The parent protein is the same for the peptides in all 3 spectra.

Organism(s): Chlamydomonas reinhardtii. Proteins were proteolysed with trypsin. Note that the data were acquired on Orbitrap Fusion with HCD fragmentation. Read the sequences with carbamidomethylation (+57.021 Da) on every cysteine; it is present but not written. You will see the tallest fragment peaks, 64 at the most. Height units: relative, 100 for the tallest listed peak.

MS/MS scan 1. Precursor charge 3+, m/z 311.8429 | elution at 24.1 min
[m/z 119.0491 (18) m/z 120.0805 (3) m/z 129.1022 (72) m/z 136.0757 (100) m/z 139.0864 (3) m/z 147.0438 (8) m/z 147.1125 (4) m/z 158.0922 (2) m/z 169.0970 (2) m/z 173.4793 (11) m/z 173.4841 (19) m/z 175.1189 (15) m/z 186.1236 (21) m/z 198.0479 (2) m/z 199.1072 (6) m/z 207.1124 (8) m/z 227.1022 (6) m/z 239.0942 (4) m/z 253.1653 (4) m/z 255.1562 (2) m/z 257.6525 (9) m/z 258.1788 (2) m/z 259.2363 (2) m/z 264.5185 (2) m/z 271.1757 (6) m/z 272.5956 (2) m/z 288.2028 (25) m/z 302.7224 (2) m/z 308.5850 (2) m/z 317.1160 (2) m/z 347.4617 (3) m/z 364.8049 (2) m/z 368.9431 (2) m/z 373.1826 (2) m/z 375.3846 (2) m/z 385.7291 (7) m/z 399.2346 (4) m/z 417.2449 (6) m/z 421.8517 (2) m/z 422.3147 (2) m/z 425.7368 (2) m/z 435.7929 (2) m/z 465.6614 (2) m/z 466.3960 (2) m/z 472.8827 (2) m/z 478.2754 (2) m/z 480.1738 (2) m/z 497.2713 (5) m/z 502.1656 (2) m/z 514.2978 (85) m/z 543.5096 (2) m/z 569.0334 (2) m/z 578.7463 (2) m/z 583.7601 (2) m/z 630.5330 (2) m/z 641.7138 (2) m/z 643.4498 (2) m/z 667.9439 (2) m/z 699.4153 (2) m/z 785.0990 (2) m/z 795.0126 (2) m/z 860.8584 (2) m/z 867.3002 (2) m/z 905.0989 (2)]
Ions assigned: Imm-Y (136.0757), y1-NH3 (158.0922), y1 (175.1189), internal-GK (186.1236), internal-PE-CO (199.1072), a2 (207.1124), internal-PE (227.1022), y4^2 (257.6525), y2-NH3 (271.1757), y2 (288.2028), y7^2 (385.7291), y3-H2O (399.2346), y3 (417.2449), y4-NH3 (497.2713), y4 (514.2978), y6 (699.4153)
Leading candidate: YAGKPELR
Certainty: 0.99

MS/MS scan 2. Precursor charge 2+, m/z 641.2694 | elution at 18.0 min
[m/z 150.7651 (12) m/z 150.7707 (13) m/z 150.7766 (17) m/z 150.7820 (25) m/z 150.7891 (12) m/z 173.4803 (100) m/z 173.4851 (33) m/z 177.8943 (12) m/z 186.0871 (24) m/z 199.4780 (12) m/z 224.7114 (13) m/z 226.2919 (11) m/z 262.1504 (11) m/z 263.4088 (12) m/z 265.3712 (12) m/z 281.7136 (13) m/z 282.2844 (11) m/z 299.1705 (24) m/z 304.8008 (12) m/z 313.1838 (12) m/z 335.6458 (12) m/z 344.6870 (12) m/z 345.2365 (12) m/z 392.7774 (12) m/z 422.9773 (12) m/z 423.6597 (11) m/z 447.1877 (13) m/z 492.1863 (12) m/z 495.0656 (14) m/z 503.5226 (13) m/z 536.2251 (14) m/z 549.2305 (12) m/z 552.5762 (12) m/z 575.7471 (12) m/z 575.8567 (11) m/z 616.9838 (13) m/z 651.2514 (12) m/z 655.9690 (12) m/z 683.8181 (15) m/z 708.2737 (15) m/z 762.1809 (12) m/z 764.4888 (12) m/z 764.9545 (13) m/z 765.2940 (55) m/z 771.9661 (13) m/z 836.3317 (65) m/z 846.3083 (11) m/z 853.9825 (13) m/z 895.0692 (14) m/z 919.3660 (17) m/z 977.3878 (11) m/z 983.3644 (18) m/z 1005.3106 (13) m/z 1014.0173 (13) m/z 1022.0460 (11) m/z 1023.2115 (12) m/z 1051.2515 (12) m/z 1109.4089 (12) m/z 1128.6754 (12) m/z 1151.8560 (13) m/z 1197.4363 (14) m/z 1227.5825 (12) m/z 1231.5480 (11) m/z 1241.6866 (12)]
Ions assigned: b2 (186.0871), y2 (262.1504), b3 (299.1705), y9^2 (492.1863), y4 (536.2251), y5 (651.2514), y6 (708.2737), y7 (765.2940), y8 (836.3317), y9-CH4SO (919.3660), y9 (983.3644)
Leading candidate: ANLM(ox)AGGDNCSR
Certainty: 0.99

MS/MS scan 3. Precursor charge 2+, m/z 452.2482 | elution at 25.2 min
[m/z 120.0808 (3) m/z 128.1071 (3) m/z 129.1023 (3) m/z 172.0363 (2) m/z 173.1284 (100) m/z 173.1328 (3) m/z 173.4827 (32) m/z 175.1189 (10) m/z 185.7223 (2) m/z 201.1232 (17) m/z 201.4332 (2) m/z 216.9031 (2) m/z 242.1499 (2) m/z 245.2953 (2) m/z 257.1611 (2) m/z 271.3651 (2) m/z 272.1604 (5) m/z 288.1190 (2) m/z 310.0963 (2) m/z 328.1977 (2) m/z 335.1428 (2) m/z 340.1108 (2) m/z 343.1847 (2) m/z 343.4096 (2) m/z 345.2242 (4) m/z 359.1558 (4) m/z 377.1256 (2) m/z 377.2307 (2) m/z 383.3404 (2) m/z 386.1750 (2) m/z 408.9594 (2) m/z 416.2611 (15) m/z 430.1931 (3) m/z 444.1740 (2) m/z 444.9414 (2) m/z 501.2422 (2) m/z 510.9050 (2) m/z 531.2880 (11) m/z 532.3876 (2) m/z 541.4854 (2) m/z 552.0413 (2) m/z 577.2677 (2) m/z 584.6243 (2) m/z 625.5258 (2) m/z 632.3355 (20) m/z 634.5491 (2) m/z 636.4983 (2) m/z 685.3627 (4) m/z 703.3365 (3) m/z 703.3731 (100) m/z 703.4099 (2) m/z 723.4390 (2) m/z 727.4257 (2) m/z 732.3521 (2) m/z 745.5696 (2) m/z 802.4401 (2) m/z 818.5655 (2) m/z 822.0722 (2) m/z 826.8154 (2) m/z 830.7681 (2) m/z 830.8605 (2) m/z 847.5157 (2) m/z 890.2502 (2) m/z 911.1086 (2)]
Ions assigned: a2 (173.1284), y1 (175.1189), b2 (201.1232), internal-AAV (242.1499), y2-NH3 (257.1611), b3 (272.1604), internal-ATD (288.1190), y3-NH3 (328.1977), y7-H2O^2 (343.1847), y3 (345.2242), internal-ATDA (359.1558), y4 (416.2611), y5 (531.2880), y6 (632.3355), y7-H2O (685.3627), y7 (703.3731), y8 (802.4401)
Leading candidate: TVATDAAVR
Certainty: 0.99

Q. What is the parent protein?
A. DUF7605 domain-containing protein (CHLRE_06g278087v5, A0A2K3DNT0).

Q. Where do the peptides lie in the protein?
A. TVATDAAVR (37-45), YAGKPELR (224-231), ANLMAGGDNCSR (1387-1398).

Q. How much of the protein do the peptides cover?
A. covered=29; length=1438 residues; coverage=2%